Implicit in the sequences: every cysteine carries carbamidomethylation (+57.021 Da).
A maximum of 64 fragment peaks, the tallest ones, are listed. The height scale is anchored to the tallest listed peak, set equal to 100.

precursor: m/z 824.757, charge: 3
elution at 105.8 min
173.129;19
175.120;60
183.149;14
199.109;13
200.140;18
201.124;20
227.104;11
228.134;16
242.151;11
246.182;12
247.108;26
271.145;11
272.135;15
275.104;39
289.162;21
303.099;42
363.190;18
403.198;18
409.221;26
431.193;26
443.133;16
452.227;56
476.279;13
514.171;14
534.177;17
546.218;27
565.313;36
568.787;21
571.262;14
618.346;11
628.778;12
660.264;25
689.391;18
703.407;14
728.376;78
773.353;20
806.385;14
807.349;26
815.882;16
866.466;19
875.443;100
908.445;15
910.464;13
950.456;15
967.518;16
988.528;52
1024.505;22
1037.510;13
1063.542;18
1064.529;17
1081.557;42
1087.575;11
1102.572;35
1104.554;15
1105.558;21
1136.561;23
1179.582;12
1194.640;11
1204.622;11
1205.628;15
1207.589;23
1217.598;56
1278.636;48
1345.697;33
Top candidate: VSIGIHGEDIDAAINTYNLLSEK
Confidence: 90%
Competing matches: -
Formula: C108H174N28O38 | Calculated monoisotopic mass: 2471.2544 Da | Matched intensity: 19% | Bonds covered: 10 of 22 | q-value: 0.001 | Protein: Ribonucleoside-diphosphate reductase (101741714, A0A8R2ALM6) | Location: 181-203 | Species: Bombyx mori | Residues whose order the peaks leave open: V1-D9, I10-D11, N18-L19, S21-K23
Ion assignments:
1278.636	b13
1081.557	y9
1136.561	b11
1207.589	b12
568.787	b11++
866.466	y7
363.190	y3
1063.542	y9-H2O
1064.529	y9-NH3
967.518	y8
908.445	b9
703.407	y6
476.279	y4
1194.640	y10

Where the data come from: organism=Bombyx mori. Experimental condition: material: whole animal; time: pupa, day 3 post-pupation; stage: pupa. The sample was digested using trypsin. For these measurements the instrument was Orbitrap Exploris 480 and fragmentation was done by HCD.